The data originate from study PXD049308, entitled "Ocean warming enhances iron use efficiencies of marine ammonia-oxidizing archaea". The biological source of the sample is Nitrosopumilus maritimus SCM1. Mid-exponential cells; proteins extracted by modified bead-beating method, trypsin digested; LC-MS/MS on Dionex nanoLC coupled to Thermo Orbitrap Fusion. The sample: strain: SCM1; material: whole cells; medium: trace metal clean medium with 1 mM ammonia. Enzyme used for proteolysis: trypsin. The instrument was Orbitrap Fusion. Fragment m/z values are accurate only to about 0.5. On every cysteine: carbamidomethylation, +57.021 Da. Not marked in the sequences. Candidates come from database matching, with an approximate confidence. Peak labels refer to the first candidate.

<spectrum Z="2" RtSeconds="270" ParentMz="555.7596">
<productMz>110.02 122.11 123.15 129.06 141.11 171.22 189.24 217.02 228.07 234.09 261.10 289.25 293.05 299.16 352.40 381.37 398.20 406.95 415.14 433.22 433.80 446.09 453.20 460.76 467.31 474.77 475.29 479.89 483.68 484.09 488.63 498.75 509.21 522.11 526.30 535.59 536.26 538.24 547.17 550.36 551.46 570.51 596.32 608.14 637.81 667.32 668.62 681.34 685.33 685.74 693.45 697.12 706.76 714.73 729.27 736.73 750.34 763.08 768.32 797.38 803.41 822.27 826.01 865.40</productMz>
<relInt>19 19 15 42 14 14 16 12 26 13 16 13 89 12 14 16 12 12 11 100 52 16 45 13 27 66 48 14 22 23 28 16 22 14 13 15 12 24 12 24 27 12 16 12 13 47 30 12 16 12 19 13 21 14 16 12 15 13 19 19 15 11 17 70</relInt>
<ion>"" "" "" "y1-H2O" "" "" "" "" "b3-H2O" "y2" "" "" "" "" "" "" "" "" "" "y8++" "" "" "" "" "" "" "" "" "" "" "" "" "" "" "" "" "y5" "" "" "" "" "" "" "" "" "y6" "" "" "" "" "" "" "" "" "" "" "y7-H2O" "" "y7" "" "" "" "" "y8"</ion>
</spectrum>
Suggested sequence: GSTPTMNSTSK, probability 99%
Modifications: none
Elemental formula: C43H75N13O19S
Bond coverage: 5 of 10
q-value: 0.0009
Species: Nitrosopumilus maritimus
Order not shown by the fragments: G1-T3, N7-T9, S10-K11